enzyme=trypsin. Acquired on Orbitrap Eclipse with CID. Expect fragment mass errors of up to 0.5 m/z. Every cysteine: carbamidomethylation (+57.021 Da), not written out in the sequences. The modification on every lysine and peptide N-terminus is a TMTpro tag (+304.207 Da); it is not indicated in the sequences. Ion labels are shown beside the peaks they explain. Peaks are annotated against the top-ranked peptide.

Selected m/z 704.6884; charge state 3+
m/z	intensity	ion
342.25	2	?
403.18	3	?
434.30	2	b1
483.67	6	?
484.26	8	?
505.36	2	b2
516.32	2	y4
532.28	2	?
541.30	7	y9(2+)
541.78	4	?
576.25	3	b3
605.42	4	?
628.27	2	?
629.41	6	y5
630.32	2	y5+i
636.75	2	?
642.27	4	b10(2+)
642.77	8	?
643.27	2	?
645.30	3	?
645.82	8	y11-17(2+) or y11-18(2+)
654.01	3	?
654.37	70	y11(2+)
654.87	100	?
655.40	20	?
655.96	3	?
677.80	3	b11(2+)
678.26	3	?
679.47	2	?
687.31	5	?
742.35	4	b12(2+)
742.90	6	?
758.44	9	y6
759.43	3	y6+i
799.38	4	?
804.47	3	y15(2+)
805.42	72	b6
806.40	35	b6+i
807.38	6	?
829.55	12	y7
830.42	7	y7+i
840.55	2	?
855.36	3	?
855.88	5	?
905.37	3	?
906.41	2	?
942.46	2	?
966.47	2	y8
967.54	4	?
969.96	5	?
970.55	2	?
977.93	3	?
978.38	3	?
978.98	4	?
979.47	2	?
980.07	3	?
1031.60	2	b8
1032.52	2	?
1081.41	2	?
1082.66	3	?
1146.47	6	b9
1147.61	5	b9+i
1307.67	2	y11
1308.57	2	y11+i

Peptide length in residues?
The peptide has 17 residues.

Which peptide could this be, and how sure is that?
EAAGGDPEDHAELLVER
Confidence: 0.99

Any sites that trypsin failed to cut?
It has none.

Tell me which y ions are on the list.
y4, y5, y6, y7, y8, y9, y11 and y15.